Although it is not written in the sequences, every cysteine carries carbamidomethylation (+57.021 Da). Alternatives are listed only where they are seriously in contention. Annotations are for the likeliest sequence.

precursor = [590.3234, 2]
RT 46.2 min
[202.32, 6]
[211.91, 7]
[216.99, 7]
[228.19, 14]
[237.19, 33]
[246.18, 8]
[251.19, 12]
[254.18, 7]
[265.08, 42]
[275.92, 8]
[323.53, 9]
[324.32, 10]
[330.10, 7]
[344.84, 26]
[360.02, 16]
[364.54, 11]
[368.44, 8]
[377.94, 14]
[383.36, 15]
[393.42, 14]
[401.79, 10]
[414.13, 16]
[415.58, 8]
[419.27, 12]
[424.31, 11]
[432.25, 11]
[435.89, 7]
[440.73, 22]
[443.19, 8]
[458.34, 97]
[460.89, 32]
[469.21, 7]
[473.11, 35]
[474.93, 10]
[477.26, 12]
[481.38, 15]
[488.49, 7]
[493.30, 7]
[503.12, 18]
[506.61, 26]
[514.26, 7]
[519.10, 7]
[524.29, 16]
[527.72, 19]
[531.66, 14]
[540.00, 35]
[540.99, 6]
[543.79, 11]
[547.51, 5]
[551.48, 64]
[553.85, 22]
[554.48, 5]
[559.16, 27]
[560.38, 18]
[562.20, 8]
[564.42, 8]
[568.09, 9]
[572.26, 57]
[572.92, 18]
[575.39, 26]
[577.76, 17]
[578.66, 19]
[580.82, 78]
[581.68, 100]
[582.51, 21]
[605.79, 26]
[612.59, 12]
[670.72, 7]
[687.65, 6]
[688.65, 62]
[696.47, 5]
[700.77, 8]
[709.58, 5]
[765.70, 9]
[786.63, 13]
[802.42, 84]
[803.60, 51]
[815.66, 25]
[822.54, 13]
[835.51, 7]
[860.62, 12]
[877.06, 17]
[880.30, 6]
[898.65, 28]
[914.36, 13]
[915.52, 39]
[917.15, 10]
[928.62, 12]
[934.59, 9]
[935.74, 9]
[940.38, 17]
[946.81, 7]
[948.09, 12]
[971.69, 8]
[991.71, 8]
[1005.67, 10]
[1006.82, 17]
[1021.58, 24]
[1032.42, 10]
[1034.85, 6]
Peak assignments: a2 = 237.19 | b2 = 265.08 | y5²⁺ = 344.84 | y6²⁺ = 401.79 | y7²⁺ = 458.34 | y8²⁺ = 540.00 | y4 = 551.48 | prec-H2O²⁺ = 581.68 | y5 = 688.65 | y6 = 802.42 | y6+i = 803.60 | y7 = 915.52 | b7 = 928.62
Leading candidate: TYINHWLAR(+6.02)
Certainty: 0.99
Formula: C49[13C]6H80N16O13
Calculated mass: 1178.6292 Da
Error: +2.6 ppm
Matched intensity: 35%
Bonds covered: 6 of 8
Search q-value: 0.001
Protein match: Dolichyl-phosphate-mannose--protein mannosyltransferase 2 (PMT2, P31382)
Residues: 281-289
Order not shown by the fragments: W6-L7, A8-R9

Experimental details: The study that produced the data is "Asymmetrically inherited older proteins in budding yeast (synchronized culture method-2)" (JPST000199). Organism(s): Saccharomyces cerevisiae. The study seeks yeast proteins whose older copies are preferentially retained by mother cells at division, which may contribute to replicative aging. Virgin G1 cells were grown through one synchronized cycle while newly synthesized proteins were labelled with stable-isotope amino acids; mother and daughter cells were then separated and their proteomes analysed in three datasets, each fractionated. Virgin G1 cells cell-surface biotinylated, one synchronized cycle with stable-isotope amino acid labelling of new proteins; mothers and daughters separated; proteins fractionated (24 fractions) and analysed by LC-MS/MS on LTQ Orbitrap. Digestion: trypsin. Spectra from LTQ Orbitrap. Fragments were measured at unit resolution, so match them within 0.5 m/z.